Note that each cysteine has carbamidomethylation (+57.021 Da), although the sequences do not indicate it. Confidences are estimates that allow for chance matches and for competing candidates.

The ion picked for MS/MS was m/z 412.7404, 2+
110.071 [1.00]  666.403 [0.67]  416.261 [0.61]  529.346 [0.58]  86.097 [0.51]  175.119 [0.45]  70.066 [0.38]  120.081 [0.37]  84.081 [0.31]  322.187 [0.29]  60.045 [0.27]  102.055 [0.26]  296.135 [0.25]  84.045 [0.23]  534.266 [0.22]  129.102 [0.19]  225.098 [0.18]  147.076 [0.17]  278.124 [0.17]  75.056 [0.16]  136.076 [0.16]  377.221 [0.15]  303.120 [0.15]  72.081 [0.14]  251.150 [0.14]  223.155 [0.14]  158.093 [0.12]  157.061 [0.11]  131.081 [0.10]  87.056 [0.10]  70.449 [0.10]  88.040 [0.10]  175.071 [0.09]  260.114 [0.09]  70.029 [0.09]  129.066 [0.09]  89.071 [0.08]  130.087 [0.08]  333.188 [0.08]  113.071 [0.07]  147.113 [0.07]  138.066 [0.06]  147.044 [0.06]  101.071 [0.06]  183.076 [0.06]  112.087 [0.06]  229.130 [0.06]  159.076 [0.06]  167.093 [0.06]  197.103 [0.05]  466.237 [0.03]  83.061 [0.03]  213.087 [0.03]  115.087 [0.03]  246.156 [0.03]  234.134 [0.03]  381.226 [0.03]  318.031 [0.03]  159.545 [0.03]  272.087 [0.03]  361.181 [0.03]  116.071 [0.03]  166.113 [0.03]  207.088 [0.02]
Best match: ASHLGLAR
Conf.: 0.99
Competing matches: none close
Modified residues: none
Intensity explained: 54%
Measured neutral mass: 823.466 Da
Order not fixed by the main ion series: none
Interpreted peaks: Imm-H 110.071, y6 666.403, y4 416.261, y5 529.346, Imm-L/I 86.097, y1 175.119, Imm-S 60.045, b3 296.135, SH internal 225.098, b3-18 278.124, y7^2 377.221, HL internal 251.150, HL-28 internal 223.155, y1-17 158.093, a2 131.081, Imm-R-17 112.087, y2-17 229.130, b2 159.076, SH-28 internal 197.103, b5 466.237, y2 246.156, SH-18 internal 207.088

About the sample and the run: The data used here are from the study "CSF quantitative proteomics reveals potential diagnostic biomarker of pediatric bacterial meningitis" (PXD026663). Organism of origin: Homo sapiens. Sample conditions: material: cerebrospinal fluid. Cleavage enzyme: trypsin. Mass spectrometer: Q Exactive. The software merged each recognised isotope cluster into one peak at charge 1.